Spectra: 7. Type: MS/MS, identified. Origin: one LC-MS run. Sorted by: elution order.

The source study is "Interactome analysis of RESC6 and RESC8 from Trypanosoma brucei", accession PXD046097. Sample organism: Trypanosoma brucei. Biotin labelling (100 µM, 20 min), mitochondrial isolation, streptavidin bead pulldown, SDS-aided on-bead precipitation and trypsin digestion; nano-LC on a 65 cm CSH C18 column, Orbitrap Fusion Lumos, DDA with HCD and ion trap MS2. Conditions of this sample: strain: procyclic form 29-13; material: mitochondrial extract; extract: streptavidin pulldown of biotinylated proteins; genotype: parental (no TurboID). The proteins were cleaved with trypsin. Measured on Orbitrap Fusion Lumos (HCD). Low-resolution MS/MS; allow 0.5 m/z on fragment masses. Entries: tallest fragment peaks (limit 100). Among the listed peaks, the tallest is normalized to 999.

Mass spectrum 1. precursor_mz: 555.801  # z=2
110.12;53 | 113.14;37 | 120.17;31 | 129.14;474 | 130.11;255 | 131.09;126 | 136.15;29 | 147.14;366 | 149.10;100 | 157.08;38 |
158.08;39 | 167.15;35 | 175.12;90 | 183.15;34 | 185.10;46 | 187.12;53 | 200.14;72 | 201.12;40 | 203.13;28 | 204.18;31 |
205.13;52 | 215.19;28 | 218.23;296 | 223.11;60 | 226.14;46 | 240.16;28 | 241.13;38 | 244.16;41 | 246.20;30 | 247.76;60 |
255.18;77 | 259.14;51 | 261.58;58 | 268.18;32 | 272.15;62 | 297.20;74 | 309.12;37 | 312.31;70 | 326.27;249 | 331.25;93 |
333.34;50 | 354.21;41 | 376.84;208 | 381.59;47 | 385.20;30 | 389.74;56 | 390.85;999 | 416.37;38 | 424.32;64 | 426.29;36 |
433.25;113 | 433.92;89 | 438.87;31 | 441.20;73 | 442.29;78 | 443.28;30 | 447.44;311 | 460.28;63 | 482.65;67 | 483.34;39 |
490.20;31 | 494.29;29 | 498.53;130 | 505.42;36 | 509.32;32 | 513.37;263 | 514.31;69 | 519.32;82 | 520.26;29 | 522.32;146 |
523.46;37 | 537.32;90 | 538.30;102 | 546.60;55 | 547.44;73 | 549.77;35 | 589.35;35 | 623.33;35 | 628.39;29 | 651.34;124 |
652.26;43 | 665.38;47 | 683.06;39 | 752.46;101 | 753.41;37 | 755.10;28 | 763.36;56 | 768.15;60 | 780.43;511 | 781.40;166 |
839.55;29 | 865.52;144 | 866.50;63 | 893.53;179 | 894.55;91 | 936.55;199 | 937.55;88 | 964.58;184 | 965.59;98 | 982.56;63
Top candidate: DRLHEELAK - 99%
PTMs: none | Bonds covered: 8 of 8
Interpreted peaks: y1 at 147.14, y2 at 218.23, y3 at 331.25, y4 at 460.28, y5 at 589.35, y7 at 839.55, y8++ at 498.53, b2 at 272.15, b3 at 385.20, b4 at 522.32, b5 at 651.34, b5++ at 326.27, b6 at 780.43, b6++ at 390.85, b7 at 893.53, b7++ at 447.44, b8 at 964.58, y1-H2O at 129.14, y2-H2O at 200.14, y4-H2O at 442.29, b2-NH3 at 255.18, b6-NH3 at 763.36, a2 at 244.16, a6 at 752.46, a7 at 865.52, a8 at 936.55, imm(H) at 110.12, b4 13C at 523.46, b5 13C at 652.26, b6 13C at 781.40, b7 13C at 894.55, b8 13C at 965.59

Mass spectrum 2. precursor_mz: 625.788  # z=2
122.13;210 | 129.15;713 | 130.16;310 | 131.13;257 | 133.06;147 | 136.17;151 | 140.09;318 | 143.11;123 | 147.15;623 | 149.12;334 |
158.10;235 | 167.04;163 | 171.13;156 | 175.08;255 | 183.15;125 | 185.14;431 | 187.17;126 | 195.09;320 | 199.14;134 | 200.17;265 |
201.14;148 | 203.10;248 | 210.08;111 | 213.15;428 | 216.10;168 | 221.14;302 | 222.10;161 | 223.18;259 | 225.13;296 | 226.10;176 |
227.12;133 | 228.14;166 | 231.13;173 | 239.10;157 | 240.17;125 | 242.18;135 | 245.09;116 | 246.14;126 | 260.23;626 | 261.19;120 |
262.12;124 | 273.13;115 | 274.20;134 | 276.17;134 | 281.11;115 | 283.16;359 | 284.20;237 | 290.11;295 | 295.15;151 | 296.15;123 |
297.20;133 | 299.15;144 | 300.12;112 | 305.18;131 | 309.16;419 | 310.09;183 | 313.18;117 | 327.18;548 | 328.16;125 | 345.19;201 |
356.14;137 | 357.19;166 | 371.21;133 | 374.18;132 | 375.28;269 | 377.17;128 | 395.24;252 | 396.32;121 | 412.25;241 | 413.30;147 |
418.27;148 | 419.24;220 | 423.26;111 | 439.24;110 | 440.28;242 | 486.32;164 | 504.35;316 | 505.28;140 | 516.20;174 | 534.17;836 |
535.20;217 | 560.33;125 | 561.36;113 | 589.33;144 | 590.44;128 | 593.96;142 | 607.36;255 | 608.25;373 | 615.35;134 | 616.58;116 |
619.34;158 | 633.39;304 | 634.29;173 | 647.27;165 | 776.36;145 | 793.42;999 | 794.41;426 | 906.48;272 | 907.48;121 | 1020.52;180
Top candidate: ETNIC[Carbamidomethyl]EEDIK - 99%
PTMs: carbamidomethylation on C5 | Bonds covered: 8 of 9
Interpreted peaks: y1 at 147.15, y2 at 260.23, y3 at 375.28, y4 at 504.35, y5 at 633.39, y6 at 793.42, y7 at 906.48, y8 at 1020.52, b2 at 231.13, b3 at 345.19, y1-H2O at 129.15, y4-H2O at 486.32, y5-H2O at 615.35, y6-NH3 at 776.36, b2-H2O at 213.15, b3-H2O at 327.18, b4-H2O at 440.28, a2 at 203.10, y4 13C at 505.28, y6 13C at 794.41, y7 13C at 907.48

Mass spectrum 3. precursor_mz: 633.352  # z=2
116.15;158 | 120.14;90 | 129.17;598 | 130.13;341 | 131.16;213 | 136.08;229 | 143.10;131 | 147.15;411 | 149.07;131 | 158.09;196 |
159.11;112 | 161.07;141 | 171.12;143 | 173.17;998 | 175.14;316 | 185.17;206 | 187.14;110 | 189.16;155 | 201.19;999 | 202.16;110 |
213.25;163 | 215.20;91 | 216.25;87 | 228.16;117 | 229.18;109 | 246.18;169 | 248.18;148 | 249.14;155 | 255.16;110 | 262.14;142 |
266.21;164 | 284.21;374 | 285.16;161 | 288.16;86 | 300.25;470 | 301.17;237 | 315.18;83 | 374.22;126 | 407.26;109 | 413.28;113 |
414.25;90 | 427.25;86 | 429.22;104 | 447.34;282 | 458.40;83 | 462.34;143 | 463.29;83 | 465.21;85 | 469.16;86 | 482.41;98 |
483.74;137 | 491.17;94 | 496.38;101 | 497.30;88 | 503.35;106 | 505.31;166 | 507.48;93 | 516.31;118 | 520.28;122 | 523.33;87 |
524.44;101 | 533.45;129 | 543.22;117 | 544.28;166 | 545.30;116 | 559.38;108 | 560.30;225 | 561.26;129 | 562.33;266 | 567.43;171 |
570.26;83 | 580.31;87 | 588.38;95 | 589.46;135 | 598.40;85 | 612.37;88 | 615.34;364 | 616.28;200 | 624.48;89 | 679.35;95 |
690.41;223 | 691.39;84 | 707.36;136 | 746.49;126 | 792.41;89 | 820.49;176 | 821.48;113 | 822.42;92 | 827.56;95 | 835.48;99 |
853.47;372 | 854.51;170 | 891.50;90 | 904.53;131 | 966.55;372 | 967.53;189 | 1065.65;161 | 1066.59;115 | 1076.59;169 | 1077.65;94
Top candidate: SLVLYKDYHK - 99%
PTMs: none | Bonds covered: 8 of 9
Interpreted peaks: y1 at 147.15, y2 at 284.21, y3 at 447.34, y4 at 562.33, y5 at 690.41, y6 at 853.47, y7 at 966.55, y8 at 1065.65, y8++ at 533.45, b2 at 201.19, b3 at 300.25, b4 at 413.28, y1-H2O at 129.17, y2-H2O at 266.21, y4-H2O at 544.28, y6-H2O at 835.48, a2 at 173.17, precursor-H2O++ at 624.48, imm(Y) at 136.08, y5 13C at 691.39, y6 13C at 854.51, y7 13C at 967.53, y8 13C at 1066.59

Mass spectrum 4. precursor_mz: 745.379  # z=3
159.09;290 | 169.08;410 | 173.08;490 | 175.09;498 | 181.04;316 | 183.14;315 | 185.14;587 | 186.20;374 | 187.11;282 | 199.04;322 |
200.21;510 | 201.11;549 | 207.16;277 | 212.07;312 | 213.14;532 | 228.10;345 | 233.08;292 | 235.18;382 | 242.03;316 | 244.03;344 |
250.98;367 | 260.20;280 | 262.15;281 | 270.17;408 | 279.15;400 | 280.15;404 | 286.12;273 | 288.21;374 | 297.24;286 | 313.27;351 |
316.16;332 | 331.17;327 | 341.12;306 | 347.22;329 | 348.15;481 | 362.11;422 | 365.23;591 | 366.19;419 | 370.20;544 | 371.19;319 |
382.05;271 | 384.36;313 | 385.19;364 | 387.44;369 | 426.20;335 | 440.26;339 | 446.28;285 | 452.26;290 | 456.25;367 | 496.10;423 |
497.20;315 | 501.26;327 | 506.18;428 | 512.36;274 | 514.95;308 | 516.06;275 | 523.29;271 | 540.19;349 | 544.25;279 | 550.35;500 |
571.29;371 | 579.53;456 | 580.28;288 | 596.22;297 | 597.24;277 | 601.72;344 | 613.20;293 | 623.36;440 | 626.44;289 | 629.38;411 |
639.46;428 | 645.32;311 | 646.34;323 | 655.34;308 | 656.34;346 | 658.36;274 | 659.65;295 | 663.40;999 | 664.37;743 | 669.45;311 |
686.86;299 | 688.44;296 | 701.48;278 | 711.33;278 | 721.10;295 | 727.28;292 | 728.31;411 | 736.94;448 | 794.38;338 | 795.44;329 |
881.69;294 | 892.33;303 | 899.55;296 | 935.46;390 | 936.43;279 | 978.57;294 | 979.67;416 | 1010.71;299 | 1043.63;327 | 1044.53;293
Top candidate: LNHPAPHFNEVALMPNGTFK - 99%
PTMs: none | Bonds covered: 9 of 19
Interpreted peaks: y4 at 452.26, y6 at 663.40, y7 at 794.38, y9 at 978.57, y17++ at 935.46, b2 at 228.10, b3 at 365.23, b7++ at 384.36, b9++ at 514.95, b10++ at 579.53, b13++ at 721.10, b16++ at 892.33, a2 at 200.21

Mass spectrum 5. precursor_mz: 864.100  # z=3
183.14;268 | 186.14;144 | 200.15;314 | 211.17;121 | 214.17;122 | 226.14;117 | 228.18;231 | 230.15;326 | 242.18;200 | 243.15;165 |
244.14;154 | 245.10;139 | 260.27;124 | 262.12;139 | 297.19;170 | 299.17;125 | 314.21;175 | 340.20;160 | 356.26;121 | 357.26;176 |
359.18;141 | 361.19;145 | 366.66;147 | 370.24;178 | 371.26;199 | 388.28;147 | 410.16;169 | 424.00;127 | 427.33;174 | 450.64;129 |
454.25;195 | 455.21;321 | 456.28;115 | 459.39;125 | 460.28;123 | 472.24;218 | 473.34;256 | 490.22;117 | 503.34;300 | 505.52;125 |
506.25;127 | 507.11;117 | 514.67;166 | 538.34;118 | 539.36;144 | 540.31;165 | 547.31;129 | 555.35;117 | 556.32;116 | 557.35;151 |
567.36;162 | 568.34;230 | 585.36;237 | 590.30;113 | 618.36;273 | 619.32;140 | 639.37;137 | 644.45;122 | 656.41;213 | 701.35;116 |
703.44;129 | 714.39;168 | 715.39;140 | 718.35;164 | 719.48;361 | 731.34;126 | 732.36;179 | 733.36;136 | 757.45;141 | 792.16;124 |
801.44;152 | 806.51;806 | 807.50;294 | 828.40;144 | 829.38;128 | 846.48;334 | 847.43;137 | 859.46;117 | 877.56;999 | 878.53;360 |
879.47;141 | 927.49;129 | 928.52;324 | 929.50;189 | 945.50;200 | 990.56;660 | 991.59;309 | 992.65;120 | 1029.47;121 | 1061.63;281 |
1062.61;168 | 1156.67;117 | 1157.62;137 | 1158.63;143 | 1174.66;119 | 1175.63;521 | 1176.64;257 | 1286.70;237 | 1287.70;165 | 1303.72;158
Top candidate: QVEDIM[Oxidation]NVTQIQNALASTDDQIK - 99%
PTMs: oxidation on M6 | Bonds covered: 19 of 22
Interpreted peaks: y2 at 260.27, y3 at 388.28, y4 at 503.34, y5 at 618.36, y6 at 719.48, y7 at 806.51, y8 at 877.56, y9 at 990.56, y10 at 1061.63, y11 at 1175.63, y12 at 1303.72, b2 at 228.18, b3 at 357.26, b4 at 472.24, b5 at 585.36, b6 at 732.36, b7 at 846.48, b8 at 945.50, b10 at 1174.66, b11++ at 644.45, y3-NH3 at 371.26, y8-H2O at 859.46, b2-NH3 at 211.17, b3-NH3 at 340.20, b4-H2O at 454.25, b4-NH3 at 455.21, b5-H2O at 567.36, b5-NH3 at 568.34, b6-H2O at 714.39, b7-H2O at 828.40, b8-NH3 at 928.52, b9-NH3 at 1029.47, a2 at 200.15, a5 at 557.35, b8-H2O or b17-H2O++ at 927.49, b4-NH3 13C at 456.28, y5 13C at 619.32, y7 13C at 807.50, b7 13C at 847.43, y8 13C at 878.53, b8-NH3 13C at 929.50, y9 13C at 991.59, y10 13C at 1062.61, y11 13C at 1176.64

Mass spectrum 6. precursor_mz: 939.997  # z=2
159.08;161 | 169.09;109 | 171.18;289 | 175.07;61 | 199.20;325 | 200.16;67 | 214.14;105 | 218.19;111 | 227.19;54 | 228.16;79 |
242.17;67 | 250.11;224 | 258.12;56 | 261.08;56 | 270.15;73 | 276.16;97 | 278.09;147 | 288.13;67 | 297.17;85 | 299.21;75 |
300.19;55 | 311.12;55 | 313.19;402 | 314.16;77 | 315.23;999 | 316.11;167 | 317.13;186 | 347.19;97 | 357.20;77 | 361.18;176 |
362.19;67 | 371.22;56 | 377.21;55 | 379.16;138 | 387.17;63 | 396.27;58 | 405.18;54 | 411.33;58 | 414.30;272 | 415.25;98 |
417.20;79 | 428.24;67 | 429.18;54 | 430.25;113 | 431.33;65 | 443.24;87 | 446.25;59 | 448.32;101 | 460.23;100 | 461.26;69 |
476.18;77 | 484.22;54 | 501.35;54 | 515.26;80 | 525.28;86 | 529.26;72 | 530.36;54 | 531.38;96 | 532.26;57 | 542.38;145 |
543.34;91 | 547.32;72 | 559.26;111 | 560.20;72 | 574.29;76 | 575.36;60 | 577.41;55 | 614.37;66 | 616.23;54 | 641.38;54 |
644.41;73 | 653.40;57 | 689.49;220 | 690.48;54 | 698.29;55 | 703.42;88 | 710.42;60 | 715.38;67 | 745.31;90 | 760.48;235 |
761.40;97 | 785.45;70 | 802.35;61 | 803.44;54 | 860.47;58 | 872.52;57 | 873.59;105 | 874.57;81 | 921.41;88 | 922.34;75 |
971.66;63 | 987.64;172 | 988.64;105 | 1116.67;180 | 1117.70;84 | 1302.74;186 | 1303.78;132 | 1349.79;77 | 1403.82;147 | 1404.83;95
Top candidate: VVNYTWENLAFQVPAK - 99%
PTMs: none | Bonds covered: 13 of 15
Interpreted peaks: y2 at 218.19, y3 at 315.23, y4 at 414.30, y5 at 542.38, y6 at 689.49, y7 at 760.48, y8 at 873.59, y9 at 987.64, y10 at 1116.67, y11 at 1302.74, y12 at 1403.82, b2 at 199.20, b3 at 313.19, b4 at 476.18, b5 at 577.41, y3-H2O at 297.17, y4-H2O at 396.27, y5-NH3 at 525.28, b5-H2O at 559.26, a2 at 171.18, a4 at 448.32, imm(W) at 159.08, y4 13C at 415.25, y6 13C at 690.48, y7 13C at 761.40, y9 13C at 988.64, y10 13C at 1117.70, y11 13C at 1303.78, y12 13C at 1404.83

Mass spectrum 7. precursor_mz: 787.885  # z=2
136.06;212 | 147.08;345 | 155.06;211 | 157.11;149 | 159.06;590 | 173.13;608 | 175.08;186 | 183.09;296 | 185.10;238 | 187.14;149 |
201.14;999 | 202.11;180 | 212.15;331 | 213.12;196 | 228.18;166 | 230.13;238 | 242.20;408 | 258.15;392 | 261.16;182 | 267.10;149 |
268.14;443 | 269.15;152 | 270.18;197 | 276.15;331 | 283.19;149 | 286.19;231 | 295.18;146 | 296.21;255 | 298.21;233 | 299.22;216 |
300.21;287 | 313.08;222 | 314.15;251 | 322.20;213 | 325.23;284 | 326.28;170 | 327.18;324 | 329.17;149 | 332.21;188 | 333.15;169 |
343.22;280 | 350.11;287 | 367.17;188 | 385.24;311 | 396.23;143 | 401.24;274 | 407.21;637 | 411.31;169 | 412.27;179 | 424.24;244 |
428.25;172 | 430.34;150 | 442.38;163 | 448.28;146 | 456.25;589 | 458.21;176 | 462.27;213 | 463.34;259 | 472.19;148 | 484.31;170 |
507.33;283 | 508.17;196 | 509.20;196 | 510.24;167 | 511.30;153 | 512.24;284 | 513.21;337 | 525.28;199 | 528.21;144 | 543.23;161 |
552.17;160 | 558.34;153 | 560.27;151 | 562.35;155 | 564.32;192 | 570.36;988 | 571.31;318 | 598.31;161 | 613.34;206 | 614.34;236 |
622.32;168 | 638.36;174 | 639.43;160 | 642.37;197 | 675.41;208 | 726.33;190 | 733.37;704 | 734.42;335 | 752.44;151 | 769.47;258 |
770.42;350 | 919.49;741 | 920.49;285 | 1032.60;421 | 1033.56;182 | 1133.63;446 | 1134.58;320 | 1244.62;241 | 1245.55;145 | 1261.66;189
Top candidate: EAIQTLWYYMEK - 99%
PTMs: none | Bonds covered: 10 of 11
Interpreted peaks: y1 at 147.08, y2 at 276.15, y3 at 407.21, y4 at 570.36, y5 at 733.37, y6 at 919.49, y7 at 1032.60, y8 at 1133.63, y9 at 1261.66, b2 at 201.14, b3 at 314.15, b4 at 442.38, b5 at 543.23, y2-H2O at 258.15, y9-NH3 at 1244.62, b2-H2O at 183.09, b3-H2O at 296.21, b4-H2O at 424.24, b5-H2O at 525.28, b6-H2O at 638.36, a2 at 173.13, a3 at 286.19, imm(Y) at 136.06, imm(W) at 159.06, y4 13C at 571.31, y5 13C at 734.42, y6 13C at 920.49, y7 13C at 1033.56, y8 13C at 1134.58, y9-NH3 13C at 1245.55